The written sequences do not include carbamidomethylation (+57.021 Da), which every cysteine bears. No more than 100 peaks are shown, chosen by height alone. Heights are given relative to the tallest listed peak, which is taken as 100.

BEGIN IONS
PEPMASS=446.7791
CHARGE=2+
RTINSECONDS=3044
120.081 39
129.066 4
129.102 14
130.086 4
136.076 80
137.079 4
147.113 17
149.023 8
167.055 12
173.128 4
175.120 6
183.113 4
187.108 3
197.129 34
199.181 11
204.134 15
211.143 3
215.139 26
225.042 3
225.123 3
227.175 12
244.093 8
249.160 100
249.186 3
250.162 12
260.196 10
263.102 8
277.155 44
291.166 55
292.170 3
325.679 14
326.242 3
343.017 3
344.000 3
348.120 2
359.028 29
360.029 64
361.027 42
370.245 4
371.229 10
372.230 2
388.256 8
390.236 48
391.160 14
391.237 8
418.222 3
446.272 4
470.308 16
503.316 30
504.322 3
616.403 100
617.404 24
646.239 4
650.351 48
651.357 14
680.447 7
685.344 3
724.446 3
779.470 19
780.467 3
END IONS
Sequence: LYIIVSGK (99%)
Elemental formula: C43H73N9O11
Calculated monoisotopic mass: 891.5430 Da
Precursor error: +0.8 ppm
Intensity explained: 53%
Backbone bonds with an ion: 6 of 7
Neutral mass: 891.544 Da
Residues the ladder does not order: I4-V5
Labelled peaks: 147.113 is y1, 204.134 is y2, 291.166 is y3, 616.403 is y6, 779.470 is y7, 277.155 is b2, 390.236 is b3, 129.102 is y1-H2O, 130.086 is y1-NH3, 187.108 is y2-NH3, 249.160 is a2, 199.181 is internal-II-CO, 227.175 is internal-II, 326.242 is internal-IIV, 136.076 is immonium Y, 137.079 is immonium Y+i, 250.162 is a2+i, 292.170 is y3+i, 391.237 is b3+i, 617.404 is y6+i, 780.467 is y7+i

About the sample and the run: Proteins were subjected to digestion with trypsin. Acquisition details: instrument Q Exactive, fragmentation HCD.